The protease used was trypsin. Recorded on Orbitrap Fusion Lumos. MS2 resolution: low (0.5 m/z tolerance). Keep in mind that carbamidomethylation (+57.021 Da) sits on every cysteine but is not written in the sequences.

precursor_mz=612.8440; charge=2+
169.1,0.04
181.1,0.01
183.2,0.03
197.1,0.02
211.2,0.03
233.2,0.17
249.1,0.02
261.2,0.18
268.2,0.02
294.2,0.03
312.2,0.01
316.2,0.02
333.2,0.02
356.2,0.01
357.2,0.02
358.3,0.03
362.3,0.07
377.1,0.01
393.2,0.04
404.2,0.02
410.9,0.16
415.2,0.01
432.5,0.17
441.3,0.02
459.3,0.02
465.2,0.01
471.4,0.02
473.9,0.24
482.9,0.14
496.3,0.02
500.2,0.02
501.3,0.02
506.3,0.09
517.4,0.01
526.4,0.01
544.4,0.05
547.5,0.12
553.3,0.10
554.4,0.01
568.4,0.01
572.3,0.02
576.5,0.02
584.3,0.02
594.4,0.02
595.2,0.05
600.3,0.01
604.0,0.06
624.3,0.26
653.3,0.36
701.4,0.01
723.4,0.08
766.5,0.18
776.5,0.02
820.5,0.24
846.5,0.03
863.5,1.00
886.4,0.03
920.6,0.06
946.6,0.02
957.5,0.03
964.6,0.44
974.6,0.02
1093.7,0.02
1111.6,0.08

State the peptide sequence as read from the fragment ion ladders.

For the precursor at m/z 612.8440 in charge state 2+, the neutral mass is 1223.673 Da.

y series from the C-terminal end, starting value H2O + H+ (19.018):
y? 393.2: +374.2 = a gap, left open
y? 506.3: +113.1 = L/I
y? 653.3: +147.0 = F
y? 766.5: +113.2 = L/I
y? 863.5: +97.0 = P
y? 964.6: +101.1 = T
y? 1111.6: +147.0 = F
How far from the last y ion to MH+? 113.1 = L/I

With a proton (1.007) as the starting point, the b ladder from the N-terminus reads:
b2 261.2: +260.2 = maybe E + M, or F + L/I, or L/I + M(+15.99), or P + Y; order not shown
b3 362.3: +101.1 = T

Putting the steps together: LFTPLFL[374.2]. This is not a full sequence. Each L may be isoleucine.

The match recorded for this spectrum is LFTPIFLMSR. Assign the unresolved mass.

MSR accounts for the 374.2 gap (calc. 374.174).
Whole peptide: calculated 1223.674 Da, measured 1223.673.

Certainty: confident
Assignments:
  233.2 a2
  261.2 b2
  362.3 b3
  393.2 y3
  432.5 y7^2
  473.9 y8-H2O^2
  482.9 y8^2
  506.3 y4
  544.4 a5
  547.5 y9-H2O^2
  604.0 precursor-H2O^2
  653.3 y5
  766.5 y6
  846.5 y7-NH3
  863.5 y7
  946.6 y8-H2O
  964.6 y8
  1093.7 y9-H2O
  1111.6 y9